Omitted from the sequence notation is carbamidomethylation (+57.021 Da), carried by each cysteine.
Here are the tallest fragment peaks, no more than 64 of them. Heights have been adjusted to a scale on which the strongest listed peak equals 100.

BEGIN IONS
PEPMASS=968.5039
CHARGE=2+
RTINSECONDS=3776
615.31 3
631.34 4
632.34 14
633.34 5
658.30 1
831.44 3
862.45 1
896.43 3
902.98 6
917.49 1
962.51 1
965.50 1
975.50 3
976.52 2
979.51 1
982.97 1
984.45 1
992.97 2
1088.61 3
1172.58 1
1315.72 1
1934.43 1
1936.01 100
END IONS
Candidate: LYTQDGGILPIDSPYGVK (60%)
Precursor neutral mass: 1934.993 Da
Ions assigned:
y9	975.50
y10	1088.61
y13	1315.72
y6-H2O	632.34
y6-NH3	633.34
prec	1936.01

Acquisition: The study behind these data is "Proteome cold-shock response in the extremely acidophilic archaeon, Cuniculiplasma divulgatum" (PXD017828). The sample was sourced from Cuniculiplasma divulgatum. Sample details: strain: S5 (JCM 30642T); material: cells; medium: modified DSMZ medium 88. The digest was prepared with trypsin.